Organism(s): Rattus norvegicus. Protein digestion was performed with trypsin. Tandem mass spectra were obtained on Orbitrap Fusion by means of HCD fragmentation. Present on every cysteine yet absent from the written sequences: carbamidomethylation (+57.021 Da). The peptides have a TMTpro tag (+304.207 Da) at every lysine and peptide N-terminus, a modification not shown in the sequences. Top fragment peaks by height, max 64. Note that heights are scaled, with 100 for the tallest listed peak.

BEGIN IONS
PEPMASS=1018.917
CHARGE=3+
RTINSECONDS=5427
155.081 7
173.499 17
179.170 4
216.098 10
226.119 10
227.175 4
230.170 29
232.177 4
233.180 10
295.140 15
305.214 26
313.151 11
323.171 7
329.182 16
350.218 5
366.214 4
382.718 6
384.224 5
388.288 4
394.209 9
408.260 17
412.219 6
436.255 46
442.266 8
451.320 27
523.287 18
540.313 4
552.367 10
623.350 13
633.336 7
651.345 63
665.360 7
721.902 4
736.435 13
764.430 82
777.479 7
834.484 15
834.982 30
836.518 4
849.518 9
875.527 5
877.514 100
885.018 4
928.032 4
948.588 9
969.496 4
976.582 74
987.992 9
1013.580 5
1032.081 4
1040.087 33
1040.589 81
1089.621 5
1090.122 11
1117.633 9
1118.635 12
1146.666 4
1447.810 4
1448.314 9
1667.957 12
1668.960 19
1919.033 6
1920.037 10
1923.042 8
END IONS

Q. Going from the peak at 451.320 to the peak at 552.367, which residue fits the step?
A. A residue mass of 101.048, that of threonine (T), matches the observed gap of 101.047.

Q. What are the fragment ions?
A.
451.320 → y1 +K
552.367 → y2 +T
777.479 → y4 +PQ
1117.633 → y7 +PWG
1667.957 → y12
1040.087 → y17 2+
1089.621 → y18 2+ +V
436.255 → b1 +M
523.287 → b2 +S
651.345 → b3 +Q
764.430 → b4 +L
877.514 → b5 +L
976.582 → b6 +V
633.336 → b3-H2O
408.260 → a1
623.350 → a3
736.435 → a4
849.518 → a5
948.588 → a6
155.081 → internal PG
216.098 → internal SQ
226.119 → internal PQ
227.175 → internal LL
313.151 → internal PGAS
329.182 → internal SQL
412.219 → internal PGASV
442.266 → internal SQLL
305.214 → tag ion
1090.122 → y18 2+ 13C
1118.635 → y7 13C
1668.960 → y12 13C

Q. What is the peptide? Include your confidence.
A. MSQLLVPGASVPSPLRPWGPQTK
ID confidence: 0.99

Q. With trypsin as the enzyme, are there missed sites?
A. The peptide contains none.

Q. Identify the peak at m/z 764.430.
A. Peak at m/z 764.430, assigned b4: the first 4 residues (MSQL), charge 1+.

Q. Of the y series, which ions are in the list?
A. y1, y2, y4, y7, y12, y17 and y18.